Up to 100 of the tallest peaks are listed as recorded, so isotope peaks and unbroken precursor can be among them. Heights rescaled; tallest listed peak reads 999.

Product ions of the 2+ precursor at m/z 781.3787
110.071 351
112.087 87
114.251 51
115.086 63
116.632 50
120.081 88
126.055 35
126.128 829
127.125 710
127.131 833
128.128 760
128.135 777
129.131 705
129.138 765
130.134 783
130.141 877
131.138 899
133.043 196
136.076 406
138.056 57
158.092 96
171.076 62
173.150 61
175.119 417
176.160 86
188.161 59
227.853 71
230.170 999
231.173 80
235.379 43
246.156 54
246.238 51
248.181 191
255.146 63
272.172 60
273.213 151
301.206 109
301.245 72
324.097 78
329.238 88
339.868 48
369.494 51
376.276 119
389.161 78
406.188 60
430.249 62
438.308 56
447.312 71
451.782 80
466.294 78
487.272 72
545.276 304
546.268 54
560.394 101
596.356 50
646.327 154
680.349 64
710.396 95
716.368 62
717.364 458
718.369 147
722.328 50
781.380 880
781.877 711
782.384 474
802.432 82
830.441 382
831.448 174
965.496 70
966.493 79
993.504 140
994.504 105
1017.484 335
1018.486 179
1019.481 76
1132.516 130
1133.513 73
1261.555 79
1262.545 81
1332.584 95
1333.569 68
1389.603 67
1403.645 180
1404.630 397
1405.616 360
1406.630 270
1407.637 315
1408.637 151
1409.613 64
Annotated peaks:
175.119	y1
246.156	y2
406.188	y3
1017.484	y8
1132.516	y9
1261.555	y10
301.206	b1
430.249	b2
545.276	b3
646.327	b4
717.364	b5
830.441	b6
993.504	b7
158.092	y1-17
389.161	y3-17
273.213	a1
781.380	precursor(2+)
112.087	immonium R-17
133.043	immonium C(cam)
136.076	immonium Y
230.170	cleaved tag
126.128	tag reporter
127.125	tag reporter
127.131	tag reporter
128.128	tag reporter
128.135	tag reporter
129.131	tag reporter
129.138	tag reporter
130.134	tag reporter
130.141	tag reporter
131.138	tag reporter
231.173	cleaved tag M+1
718.369	b5 M+1
781.877	precursor(2+) M+1
782.384	precursor(2+) M+2
831.448	b6 M+1
994.504	b7 M+1
1018.486	y8 M+1
1019.481	y8 M+2
1133.513	y9 M+1
First choice: [+229.1629]-AEDTAIYYC[+57.0215]AR
Estimated probability: 0.99
Modified residues: a TMT 6/10/11-plex tag on the N-terminus and carbamidomethylation on C9
Molecular formula: C65[13C]4H105N16[15N]O22S
Precursor mass error: -1.1 ppm
Backbone bonds with an ion: 10 of 10
Order not shown by the fragments: none

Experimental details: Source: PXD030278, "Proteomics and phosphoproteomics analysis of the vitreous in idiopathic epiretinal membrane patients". This one is from Homo sapiens. The sample: material: vitreous humor. Digestion: trypsin. MS/MS on Orbitrap Exploris 480, fragmentation by HCD.